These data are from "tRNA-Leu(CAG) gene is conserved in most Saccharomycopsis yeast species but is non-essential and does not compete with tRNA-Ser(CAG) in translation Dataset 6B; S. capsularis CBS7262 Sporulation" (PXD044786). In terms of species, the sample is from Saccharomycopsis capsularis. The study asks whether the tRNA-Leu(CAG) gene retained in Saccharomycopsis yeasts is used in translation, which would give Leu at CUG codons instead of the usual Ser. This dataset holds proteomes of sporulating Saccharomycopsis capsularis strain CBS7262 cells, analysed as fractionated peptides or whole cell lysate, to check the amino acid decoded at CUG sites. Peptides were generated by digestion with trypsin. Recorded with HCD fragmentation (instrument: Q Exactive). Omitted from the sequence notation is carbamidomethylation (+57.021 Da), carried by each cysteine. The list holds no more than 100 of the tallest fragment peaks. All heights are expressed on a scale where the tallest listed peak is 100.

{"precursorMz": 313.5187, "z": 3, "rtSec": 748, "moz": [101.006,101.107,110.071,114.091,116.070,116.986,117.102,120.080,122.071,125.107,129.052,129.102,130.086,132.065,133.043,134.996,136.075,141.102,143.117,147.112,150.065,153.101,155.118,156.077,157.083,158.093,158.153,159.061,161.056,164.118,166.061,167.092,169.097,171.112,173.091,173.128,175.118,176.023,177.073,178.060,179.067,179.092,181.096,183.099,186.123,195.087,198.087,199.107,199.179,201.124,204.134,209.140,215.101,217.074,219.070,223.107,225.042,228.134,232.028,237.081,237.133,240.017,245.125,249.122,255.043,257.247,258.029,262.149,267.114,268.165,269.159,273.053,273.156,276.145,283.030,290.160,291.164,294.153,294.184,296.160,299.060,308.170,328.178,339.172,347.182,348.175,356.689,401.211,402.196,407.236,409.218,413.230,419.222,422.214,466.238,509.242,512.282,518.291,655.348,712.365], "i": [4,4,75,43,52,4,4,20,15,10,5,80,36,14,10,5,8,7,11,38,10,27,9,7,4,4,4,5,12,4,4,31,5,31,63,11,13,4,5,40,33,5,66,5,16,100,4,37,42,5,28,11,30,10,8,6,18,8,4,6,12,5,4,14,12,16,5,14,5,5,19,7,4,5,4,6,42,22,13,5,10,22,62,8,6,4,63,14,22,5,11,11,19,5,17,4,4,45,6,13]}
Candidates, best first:
1. LIGHVQSGK | 99%
Modified residues: none
Elemental formula: C41H71N13O12
Precursor error: -0.3 ppm
Share of listed intensity explained: 39%
Backbone bonds with an ion: 8 of 8
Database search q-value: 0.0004
Precursor neutral mass: 937.534 Da
Peak labels:
129.102 y1-18
110.071 H immonium
356.689 y7^2+
328.178 y6^2+
518.291 y5
199.179 a2
291.164 y3
147.112 y1
130.086 y1-17
204.134 y2
308.170 int(IGH)
294.153 int(GHV)
402.196 y4-17
419.222 y4
186.123 y2-18
401.211 y4-18
712.365 y7
413.230 y8^2+
655.348 y6
422.214 int(GHVQ)
407.236 int(IGHV)
101.107 K immonium
273.156 y3-18
348.175 y7-17^2+